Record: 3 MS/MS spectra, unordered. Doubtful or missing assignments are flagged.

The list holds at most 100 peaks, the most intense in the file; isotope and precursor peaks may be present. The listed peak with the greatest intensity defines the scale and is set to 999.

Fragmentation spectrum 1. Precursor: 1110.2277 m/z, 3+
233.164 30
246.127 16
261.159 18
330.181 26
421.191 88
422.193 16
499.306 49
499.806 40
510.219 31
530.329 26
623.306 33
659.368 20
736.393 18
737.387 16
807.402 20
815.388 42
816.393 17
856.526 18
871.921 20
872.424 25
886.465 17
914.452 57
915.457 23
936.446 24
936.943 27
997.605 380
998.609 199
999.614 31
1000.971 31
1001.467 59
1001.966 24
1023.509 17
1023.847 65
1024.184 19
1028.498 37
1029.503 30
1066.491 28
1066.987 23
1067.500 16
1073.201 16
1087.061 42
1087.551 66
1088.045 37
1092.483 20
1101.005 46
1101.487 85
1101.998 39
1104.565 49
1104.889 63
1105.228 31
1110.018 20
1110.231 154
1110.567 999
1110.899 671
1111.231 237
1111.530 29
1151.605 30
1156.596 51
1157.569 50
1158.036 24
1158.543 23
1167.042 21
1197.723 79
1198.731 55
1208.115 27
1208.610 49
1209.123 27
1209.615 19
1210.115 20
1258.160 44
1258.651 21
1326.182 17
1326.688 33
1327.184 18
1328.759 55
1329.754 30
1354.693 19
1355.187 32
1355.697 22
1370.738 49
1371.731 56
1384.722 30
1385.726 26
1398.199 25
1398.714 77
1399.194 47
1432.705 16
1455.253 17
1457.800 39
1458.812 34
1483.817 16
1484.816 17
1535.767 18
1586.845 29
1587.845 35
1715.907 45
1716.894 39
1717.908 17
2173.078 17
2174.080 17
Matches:
* LFC(+57.02)ISGHVNKPC(+57.02)TVEEEMSIPLKELIER 99%
Modifications: carbamidomethylation on C3 and carbamidomethylation on C12
Monoisotopic mass: 3327.6665 Da
Ion assignments:
233.164 → a2+
261.159 → b2+
421.191 → b3+
422.193 → b3+ M+1
499.306 → y8++
499.806 → y8++ M+1
530.329 → y4+
659.368 → y5+
807.402 → b14++
815.388 → b7+
816.393 → b7+ M+1
871.921 → b15++
872.424 → b15++ M+1
886.465 → a8+
914.452 → b8+
915.457 → b8+ M+1
936.446 → b16++
936.943 → b16++ M+1
997.605 → y8+
998.609 → y8+ M+1
999.614 → y8+ M+2
1000.971 → b17++
1001.467 → b17++ M+1
1001.966 → b17++ M+2
1023.509 → y26+++
1028.498 → b9+
1029.503 → b9+ M+1
1066.491 → b18++
1066.987 → b18++ M+1
1067.500 → b18++ M+2
1087.061 → y18++
1087.551 → y18++ M+1
1088.045 → y18++ M+2
1101.005 → b19-H2O++
1101.487 → b19-NH3++
1101.998 → b19-NH3++ M+1
1104.565 → prec-NH3+++
1104.889 → prec-NH3+++ M+1
1105.228 → prec-NH3+++ M+2
1110.231 → prec+++
1156.596 → b10+
1158.036 → b20-NH3++
1158.543 → b20-NH3++ M+1
1197.723 → y10+
1198.731 → y10+ M+1
1208.115 → y20++
1208.610 → y20++ M+1
1209.123 → y20++ M+2
1209.615 → y20++ M+3
1326.182 → y22++
1326.688 → y22++ M+1
1327.184 → y22++ M+2
1328.759 → y11+
1329.754 → y11+ M+1
1354.693 → y23++
1355.187 → y23++ M+1
1355.697 → y23++ M+2
1398.199 → y24++
1398.714 → y24++ M+1
1399.194 → y24++ M+2
1457.800 → y12+
1458.812 → y12+ M+1
1586.845 → y13+
1587.845 → y13+ M+1
1715.907 → y14+
1716.894 → y14+ M+1
1717.908 → y14+ M+2
2173.078 → y18+
2174.080 → y18+ M+1

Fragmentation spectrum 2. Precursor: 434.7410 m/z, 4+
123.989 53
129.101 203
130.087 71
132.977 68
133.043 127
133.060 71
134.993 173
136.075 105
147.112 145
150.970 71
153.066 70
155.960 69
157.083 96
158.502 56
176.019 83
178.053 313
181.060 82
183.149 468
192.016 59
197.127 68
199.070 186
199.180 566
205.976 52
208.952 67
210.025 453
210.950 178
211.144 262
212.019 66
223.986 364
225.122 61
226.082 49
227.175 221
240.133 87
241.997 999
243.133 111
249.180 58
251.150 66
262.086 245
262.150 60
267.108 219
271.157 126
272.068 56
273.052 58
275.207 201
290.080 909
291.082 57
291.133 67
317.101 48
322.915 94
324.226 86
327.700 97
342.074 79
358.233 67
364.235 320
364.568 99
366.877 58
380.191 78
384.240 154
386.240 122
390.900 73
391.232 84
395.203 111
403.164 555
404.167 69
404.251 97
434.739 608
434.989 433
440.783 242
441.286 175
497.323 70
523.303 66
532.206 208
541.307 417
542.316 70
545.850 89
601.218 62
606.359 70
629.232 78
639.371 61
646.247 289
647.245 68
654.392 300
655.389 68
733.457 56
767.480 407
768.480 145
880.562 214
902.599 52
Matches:
* C(+57.02)ELENPIILIHEKK 99%
Modifications: carbamidomethylation on C1
Monoisotopic mass: 1734.9338 Da
Ion assignments:
129.101 → y1-H2O+
130.087 → y1-NH3+
133.043 → a1+
147.112 → y1+
183.149 → internal PI-CO
199.180 → internal II-CO
211.144 → internal PI
225.122 → internal EL-H2O
227.175 → internal II
243.133 → internal EL
251.150 → internal IH
262.086 → a2+
262.150 → y4-H2O++
267.108 → internal HE
271.157 → y4++
272.068 → b2-H2O+
275.207 → y2+
290.080 → b2+
291.082 → b2+ M+1
324.226 → internal PII
327.700 → y5++
364.235 → y9+++
364.568 → y9+++ M+1
380.191 → internal IHE
384.240 → y6++
386.240 → y3-H2O+
395.203 → internal HEK
403.164 → b3+
404.167 → b3+ M+1
404.251 → y3+
434.739 → prec++++
434.989 → prec++++ M+1
440.783 → y7++
441.286 → y7++ M+1
497.323 → y8++
523.303 → y4-H2O+
532.206 → b4+
541.307 → y4+
542.316 → y4+ M+1
545.850 → y9++
646.247 → b5+
647.245 → b5+ M+1
654.392 → y5+
655.389 → y5+ M+1
767.480 → y6+
768.480 → y6+ M+1
880.562 → y7+

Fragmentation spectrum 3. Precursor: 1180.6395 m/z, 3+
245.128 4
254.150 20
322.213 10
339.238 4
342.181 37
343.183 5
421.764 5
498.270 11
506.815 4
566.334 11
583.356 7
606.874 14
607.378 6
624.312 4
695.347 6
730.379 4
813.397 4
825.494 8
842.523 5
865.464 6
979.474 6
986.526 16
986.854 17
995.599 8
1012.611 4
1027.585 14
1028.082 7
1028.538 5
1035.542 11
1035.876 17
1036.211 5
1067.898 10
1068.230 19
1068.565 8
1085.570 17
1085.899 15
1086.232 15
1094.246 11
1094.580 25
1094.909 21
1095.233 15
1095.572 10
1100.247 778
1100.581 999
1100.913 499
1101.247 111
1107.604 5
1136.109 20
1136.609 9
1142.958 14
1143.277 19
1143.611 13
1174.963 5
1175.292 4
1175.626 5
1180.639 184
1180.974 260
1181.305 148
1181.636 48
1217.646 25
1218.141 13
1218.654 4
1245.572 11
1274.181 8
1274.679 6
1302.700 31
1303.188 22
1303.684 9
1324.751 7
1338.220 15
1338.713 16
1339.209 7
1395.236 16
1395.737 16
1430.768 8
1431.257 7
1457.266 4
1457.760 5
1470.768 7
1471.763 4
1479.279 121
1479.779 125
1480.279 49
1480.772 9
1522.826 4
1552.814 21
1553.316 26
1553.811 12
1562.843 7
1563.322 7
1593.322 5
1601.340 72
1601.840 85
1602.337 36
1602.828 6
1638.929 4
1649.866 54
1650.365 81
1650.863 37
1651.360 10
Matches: no reliable match

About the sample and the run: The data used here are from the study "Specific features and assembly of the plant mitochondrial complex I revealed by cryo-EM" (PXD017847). Taxon: Brassica oleracea var. botrytis. Structural study of plant mitochondrial complex I from cauliflower by cryo-electron microscopy, including the carbonic anhydrase domain and an assembly intermediate bound to GLDH. Shotgun proteomics of the purified complex I fraction was used to confirm its protein composition; a single run was deposited. Analysis was carried out on Q Exactive.